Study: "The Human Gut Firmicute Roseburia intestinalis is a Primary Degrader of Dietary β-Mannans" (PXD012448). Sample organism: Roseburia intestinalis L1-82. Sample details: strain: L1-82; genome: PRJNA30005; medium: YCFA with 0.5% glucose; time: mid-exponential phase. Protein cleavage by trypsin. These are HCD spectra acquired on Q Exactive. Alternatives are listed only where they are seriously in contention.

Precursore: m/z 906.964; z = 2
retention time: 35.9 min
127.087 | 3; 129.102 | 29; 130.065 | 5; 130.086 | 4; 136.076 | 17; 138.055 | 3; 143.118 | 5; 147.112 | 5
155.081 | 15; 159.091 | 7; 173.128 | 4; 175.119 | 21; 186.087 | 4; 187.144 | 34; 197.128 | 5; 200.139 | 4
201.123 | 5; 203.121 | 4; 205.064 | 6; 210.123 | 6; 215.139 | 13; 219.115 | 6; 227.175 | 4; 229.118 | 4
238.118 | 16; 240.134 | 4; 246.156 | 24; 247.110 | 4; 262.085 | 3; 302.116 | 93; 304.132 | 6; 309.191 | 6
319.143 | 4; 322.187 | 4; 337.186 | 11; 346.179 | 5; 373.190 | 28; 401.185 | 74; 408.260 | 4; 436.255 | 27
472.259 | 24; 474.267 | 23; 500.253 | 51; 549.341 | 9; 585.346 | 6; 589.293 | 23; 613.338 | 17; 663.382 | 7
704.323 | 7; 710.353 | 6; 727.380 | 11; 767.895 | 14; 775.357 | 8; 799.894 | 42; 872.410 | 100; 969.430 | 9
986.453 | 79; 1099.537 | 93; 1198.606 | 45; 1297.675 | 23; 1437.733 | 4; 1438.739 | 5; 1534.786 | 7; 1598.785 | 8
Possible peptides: {"TIPGM[+15.9949]VVINPADDVEAR": "98%"}
Mods: oxidation on M5
Monoisotopic mass: 1811.9087 Da
Species: Roseburia intestinalis
Neutral mass: 1811.913 Da
Stretches of unproven order: T1-I2, P3-M5, V14-E15
Interpreted peaks: PG-CO internal at 127.087, PG internal at 155.081, y1 at 175.119, a2 at 187.144, b2-H2O at 197.128, VE-CO internal at 201.123, GM[+15.9949] internal at 205.064, b2 at 215.139, M[+15.9949]V-CO internal at 219.115, VE internal at 229.118, y2 at 246.156, M[+15.9949]V internal at 247.110, PGM[+15.9949] internal at 302.116, GM[+15.9949]V internal at 304.132, M[+15.9949]VV internal at 346.179, PGM[+15.9949]V internal at 401.185, y4 at 474.267, PGM[+15.9949]VV internal at 500.253, y5 at 589.293, PGM[+15.9949]VVI internal at 613.338, y6 at 704.323, y15-CH4SO++ at 767.895, y7 at 775.357, y15++ at 799.894, y8 at 872.410, y9-NH3 at 969.430, y9 at 986.453, y10 at 1099.537, y11 at 1198.606, y12 at 1297.675, y14-CH4SO at 1437.733, y14-CH4SO iso1 at 1438.739, y15-CH4SO at 1534.786, y15 at 1598.785